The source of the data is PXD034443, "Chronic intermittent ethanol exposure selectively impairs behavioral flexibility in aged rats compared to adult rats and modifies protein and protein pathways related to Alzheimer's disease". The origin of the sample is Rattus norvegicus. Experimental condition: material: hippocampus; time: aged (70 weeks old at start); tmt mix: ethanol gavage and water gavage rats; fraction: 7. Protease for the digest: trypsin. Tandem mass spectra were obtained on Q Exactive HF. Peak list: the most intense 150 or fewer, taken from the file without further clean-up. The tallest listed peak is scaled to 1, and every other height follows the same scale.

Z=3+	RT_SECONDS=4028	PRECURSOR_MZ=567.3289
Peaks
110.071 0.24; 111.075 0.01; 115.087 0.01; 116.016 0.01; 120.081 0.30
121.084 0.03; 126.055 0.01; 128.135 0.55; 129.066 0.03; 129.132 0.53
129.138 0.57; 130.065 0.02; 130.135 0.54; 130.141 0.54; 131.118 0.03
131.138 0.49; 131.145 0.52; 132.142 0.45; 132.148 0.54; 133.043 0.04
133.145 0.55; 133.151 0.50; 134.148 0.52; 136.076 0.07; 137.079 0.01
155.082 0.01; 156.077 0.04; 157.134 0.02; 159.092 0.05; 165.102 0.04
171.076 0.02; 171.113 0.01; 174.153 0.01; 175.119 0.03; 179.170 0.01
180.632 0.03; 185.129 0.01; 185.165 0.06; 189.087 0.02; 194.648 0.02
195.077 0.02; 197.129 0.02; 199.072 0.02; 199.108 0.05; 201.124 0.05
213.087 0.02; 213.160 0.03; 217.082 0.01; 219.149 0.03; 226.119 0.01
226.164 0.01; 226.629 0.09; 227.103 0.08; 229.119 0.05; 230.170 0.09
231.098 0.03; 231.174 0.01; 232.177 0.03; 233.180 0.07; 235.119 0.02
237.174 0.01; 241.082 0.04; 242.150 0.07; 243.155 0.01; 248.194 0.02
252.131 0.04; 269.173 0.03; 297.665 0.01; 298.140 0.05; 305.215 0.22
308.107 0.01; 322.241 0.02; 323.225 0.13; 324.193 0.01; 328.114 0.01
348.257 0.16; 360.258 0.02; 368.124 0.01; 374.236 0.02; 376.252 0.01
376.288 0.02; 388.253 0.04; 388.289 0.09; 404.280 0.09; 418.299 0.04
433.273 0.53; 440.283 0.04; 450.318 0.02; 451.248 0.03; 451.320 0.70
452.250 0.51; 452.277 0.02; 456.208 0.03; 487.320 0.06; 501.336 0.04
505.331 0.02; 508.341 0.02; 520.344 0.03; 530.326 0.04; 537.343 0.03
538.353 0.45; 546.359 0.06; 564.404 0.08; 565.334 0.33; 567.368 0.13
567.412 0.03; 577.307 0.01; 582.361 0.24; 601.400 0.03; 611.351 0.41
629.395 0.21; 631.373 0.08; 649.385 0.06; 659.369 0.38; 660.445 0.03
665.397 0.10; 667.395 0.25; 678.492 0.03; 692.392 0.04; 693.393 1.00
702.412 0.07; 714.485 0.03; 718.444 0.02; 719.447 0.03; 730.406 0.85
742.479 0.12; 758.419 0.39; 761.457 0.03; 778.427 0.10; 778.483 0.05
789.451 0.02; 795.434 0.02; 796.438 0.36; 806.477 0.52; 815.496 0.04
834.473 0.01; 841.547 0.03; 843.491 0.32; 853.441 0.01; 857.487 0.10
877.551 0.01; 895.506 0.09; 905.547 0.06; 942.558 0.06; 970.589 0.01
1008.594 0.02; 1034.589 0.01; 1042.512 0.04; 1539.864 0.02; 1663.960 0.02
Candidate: [+304.2071]-QPEAIVFC[+57.0215]K[+304.2071]
Match probability: 0.99
Modified residues: a TMTpro tag on the N-terminus, carbamidomethylation on C8 and a TMTpro tag on K9
Calculated mass: 1698.9624 Da
Matched intensity: 58%
Precursor neutral mass: 1698.965 Da
Peak annotations:
mz,ion
120.081,imm F
121.084,imm F M+1
128.135,reporter
129.132,reporter
129.138,reporter
130.135,reporter
130.141,reporter
131.138,reporter
131.145,reporter
132.142,reporter
132.148,reporter
133.043,imm C(cam)
133.145,reporter
133.151,reporter
134.148,reporter
226.164,y1(2+)
297.665,y2-NH3(2+)
298.140,int(PEA)
305.215,intact tag
433.273,b1
451.320,y1
530.326,b2
611.351,y2
631.373,a3
659.369,b3
702.412,a4
730.406,b4
758.419,y3
815.496,a5
843.491,b5
857.487,y4
942.558,b6